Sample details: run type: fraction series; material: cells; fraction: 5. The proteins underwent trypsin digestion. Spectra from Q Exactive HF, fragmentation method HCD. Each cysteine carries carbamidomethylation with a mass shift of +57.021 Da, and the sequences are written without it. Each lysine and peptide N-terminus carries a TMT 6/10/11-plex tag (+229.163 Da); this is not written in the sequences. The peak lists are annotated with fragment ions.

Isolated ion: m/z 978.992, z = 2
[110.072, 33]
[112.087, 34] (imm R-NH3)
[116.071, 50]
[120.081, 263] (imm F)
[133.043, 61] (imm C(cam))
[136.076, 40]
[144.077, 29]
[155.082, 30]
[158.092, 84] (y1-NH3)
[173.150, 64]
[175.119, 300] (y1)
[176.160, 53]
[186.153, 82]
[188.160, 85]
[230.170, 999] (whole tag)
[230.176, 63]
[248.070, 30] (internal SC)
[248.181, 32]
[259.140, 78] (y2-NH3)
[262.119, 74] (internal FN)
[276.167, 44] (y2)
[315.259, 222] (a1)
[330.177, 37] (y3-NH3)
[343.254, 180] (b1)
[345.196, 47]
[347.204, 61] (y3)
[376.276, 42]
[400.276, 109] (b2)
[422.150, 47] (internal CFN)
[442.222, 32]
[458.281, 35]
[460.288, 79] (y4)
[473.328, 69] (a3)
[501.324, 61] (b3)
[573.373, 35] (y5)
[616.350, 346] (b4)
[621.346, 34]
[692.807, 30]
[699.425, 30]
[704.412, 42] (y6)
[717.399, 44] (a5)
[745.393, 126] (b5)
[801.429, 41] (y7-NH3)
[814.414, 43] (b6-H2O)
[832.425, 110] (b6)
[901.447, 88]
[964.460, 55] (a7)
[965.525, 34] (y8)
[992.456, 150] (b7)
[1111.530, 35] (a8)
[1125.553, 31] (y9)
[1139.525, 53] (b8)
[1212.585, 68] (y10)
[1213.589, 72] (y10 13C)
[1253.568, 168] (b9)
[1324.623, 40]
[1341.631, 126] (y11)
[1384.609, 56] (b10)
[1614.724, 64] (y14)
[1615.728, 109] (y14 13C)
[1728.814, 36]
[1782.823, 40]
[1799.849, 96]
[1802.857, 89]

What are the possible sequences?
- LGTDESCFNMILATR (prob. 99%)

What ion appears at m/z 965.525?
Identity of m/z 965.525: y8 - the last 8 residues (FNMILATR), charge 1+.

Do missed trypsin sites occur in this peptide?
No.